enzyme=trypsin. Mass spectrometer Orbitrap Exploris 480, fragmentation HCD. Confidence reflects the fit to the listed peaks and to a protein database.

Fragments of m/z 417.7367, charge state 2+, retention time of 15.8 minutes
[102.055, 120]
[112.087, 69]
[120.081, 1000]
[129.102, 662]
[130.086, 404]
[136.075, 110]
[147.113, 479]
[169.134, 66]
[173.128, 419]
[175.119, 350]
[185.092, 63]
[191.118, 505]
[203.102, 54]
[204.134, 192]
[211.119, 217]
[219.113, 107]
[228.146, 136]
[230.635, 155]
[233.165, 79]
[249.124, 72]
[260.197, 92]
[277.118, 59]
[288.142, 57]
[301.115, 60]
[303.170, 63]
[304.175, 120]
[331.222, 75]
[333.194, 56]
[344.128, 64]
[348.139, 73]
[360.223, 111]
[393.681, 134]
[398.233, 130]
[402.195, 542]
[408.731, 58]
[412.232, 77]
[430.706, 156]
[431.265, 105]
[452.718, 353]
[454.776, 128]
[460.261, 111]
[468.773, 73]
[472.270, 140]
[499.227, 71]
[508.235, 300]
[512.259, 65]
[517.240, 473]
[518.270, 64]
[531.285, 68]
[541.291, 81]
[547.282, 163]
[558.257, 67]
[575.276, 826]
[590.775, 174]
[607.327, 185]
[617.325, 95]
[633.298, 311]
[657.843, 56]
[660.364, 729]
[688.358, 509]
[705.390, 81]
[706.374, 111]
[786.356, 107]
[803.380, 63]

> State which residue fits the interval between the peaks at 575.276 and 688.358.
Gap of 113.082 observed, consistent with residue mass 113.084 for leucine or isoleucine (L/I).

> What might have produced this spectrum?
ARPFCLK - near certain

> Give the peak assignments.
| m/z | ion |
|---|---|
| 147.113 | y1 |
| 260.197 | y2 |
| 607.327 | y5 |
| 228.146 | b2 |
| 472.270 | b4 |
| 575.276 | b5 |
| 288.142 | b5 2+ |
| 688.358 | b6 |
| 129.102 | y1-H2O |
| 130.086 | y1-NH3 |
| 211.119 | b2-NH3 |
| 547.282 | a5 |
| 660.364 | a6 |
| 408.731 | precursor-H2O 2+ |
| 348.139 | int PFC |
| 112.087 | immonium R-NH3 |
| 120.081 | immonium F |

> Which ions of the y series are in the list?
y1, y2 and y5.

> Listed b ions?
b2, b4, b5 and b6.

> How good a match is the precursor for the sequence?
Computed m/z 417.7364, giving +0.8 ppm error.

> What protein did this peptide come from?
Glutamate--tRNA ligase (gltX, B2UN91), residues 298 to 304.